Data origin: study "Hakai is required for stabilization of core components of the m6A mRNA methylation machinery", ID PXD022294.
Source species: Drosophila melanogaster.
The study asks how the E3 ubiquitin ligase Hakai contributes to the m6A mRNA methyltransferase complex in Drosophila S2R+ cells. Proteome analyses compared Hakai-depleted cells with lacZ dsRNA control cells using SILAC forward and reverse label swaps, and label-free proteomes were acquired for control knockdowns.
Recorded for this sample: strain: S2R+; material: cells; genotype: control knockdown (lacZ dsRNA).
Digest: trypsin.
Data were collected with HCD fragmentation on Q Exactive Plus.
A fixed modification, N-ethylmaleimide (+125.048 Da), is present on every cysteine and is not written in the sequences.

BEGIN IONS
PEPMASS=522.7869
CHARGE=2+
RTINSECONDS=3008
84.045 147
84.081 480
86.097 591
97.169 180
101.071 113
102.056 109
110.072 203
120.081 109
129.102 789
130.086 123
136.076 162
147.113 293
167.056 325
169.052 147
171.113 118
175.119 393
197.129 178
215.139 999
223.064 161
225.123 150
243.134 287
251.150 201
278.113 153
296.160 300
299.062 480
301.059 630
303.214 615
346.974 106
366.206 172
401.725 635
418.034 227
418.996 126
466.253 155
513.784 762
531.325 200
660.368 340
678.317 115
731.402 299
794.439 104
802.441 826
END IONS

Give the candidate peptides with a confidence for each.
EIAAEIDKR - 99%

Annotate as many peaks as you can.
  175.12 y(1)
  303.21 y(2)
  531.33 y(4)
  660.37 y(5)
  731.40 y(6)
  366.21 y(6)^2+
  802.44 y(7)
  401.73 y(7)^2+
  243.13 b(2)
  225.12 b(2)-H2O
  296.16 b(3)-H2O
  102.06 a(1)
  215.14 a(2)
  513.78 prec-H2O^2+
  84.05 imm(E-H2O)
  84.08 imm(K-NH3)
  86.10 imm(L/I)

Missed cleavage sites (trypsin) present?
The number of missed sites is 1: after K8.

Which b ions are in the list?
b2.

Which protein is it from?
Dual E2 ubiquitin-conjugating enzyme/E3 ubiquitin-protein ligase BIRC6 (Bruce, A0A0B4KG50), residues 1514 to 1522.

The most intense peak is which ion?
m/z 215.139 is identified as a(2), representing the first 2 residues (EI), charge 1+, minus CO.